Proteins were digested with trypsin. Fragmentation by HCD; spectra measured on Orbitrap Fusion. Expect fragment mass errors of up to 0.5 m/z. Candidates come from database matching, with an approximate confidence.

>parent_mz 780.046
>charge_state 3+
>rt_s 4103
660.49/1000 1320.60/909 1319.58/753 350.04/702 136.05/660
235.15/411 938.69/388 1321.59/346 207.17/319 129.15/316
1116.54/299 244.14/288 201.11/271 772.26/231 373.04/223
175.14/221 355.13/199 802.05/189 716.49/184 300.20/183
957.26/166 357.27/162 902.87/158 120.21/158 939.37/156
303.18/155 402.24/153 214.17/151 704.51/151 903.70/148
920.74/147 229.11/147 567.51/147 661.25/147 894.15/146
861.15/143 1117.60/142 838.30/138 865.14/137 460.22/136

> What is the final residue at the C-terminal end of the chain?
Arginine, i.e. R.

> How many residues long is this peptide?
The peptide has 21 residues.

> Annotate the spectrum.
ion	m/z
y1	175.14
y4	460.22
y12	1319.58
y12++	660.49
y15++	838.30
y16++	902.87
y17++	938.69
b2	235.15
b3	350.04
b10	1116.54
y2-NH3	229.11
y16-H2O++	894.15
a2	207.17
imm(Y)	136.05
b10 M+1	1117.60

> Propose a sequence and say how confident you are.
* YADLAEDQLPSCESLKDTIAR, very high, 99%